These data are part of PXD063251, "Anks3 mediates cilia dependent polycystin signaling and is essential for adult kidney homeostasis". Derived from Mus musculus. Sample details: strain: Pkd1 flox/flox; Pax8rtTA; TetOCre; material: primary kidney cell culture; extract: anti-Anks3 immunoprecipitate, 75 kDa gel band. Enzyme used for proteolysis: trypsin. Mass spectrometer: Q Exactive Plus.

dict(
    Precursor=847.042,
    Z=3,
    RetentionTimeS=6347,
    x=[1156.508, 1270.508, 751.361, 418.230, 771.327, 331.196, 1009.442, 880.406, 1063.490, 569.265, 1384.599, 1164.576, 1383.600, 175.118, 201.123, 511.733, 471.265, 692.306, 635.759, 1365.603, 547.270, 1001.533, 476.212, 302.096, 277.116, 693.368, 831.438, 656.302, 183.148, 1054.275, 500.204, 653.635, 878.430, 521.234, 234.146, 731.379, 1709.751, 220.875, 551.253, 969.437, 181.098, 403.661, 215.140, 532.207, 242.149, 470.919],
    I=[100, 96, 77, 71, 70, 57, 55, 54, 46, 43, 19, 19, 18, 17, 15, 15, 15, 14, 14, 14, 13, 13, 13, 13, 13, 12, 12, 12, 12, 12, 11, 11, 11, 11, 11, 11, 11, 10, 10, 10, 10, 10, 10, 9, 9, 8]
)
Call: SSASHVSDPTADDIFEEGFESPSK
Confidence: 99%
Could also be: none in contention
Chemical formula: C108H159N27O44; Calculated monoisotopic mass: 2538.1034 Da; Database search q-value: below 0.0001; Source protein: Disabled homolog 1 (Dab1, P97318); Location: 528-551; Species: Mus musculus
Fragment assignments:
1156.508: y10
1270.508: b13
751.361: y7
418.230: y4
771.327: b8
331.196: y3
1009.442: y9
880.406: y8
569.265: b6
1384.599: y12
1383.600: b14
511.733: b11-H2O^2
692.306: b14^2
635.759: b13^2
1365.603: b14-H2O
547.270: y5
476.212: b10-H2O^2
302.096: ADD internal
277.116: FE internal
656.302: b7
234.146: y2
551.253: b6-H2O
969.437: b10